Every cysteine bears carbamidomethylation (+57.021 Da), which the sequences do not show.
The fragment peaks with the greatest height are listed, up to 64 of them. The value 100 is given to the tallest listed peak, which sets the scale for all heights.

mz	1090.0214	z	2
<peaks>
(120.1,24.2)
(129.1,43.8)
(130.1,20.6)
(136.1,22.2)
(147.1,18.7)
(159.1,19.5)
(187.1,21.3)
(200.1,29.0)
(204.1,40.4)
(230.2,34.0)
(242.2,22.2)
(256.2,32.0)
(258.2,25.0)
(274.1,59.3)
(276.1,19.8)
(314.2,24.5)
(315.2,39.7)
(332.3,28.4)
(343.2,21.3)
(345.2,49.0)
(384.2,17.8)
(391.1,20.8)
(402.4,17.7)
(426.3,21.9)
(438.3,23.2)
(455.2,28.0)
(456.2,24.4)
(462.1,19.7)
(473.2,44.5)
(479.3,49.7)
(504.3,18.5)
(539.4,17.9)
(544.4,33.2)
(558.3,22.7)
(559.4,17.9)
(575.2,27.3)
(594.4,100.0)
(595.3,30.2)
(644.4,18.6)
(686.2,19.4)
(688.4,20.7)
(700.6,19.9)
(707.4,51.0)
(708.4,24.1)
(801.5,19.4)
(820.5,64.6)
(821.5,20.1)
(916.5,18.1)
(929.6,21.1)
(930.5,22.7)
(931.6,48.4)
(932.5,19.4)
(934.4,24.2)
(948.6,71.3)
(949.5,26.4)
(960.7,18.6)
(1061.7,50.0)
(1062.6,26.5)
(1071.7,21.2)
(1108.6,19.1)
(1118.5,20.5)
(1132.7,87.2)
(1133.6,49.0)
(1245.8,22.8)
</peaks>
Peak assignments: y1 (147.1) | y2 (204.1) | y3 (332.3) | y4 (479.3) | y5 (594.4) | y6 (707.4) | y7 (820.5) | y8 (948.6) | y9 (1061.7) | y10 (1132.7) | y11 (1245.8) | b2 (159.1) | b3 (274.1) | b4 (345.2) | b5 (473.2) | b6 (544.4) | b9 (934.4) | b11 (1118.5) | y1-H2O (129.1) | y2-NH3 (187.1) | y3-H2O (314.2) | y3-NH3 (315.2) | y8-H2O (930.5) | y8-NH3 (931.6) | b3-H2O (256.2) | b5-H2O (455.2) | b7-H2O (686.2) | Imm-F (120.1) | y5 M+1 (595.3) | y6 M+1 (708.4) | y7 M+1 (821.5) | y8-NH3 M+1 (932.5) | y8 M+1 (949.5) | y9 M+1 (1062.6) | y10 M+1 (1133.6)
Hits:
1) ASDAQACDDIAIQLIDFQGK, very high
PTMs: only the fixed ones
Calculated monoisotopic mass: 2178.0263 Da
Error: +0.9 ppm
Share of listed intensity explained: 68%
Species: Exaiptasia diaphana
Neutral mass: 2178.028 Da
Order not shown by the fragments: A1-S2, C7-D9

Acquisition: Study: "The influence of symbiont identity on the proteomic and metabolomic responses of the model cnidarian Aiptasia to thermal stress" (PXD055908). The origin of the sample is Exaiptasia diaphana. Conditions of this sample: material: host tissue fraction (symbionts removed). Digested with trypsin. MS/MS on Orbitrap Fusion Lumos, fragmentation by HCD. Fragment masses are of low resolution, good to about 0.5 m/z.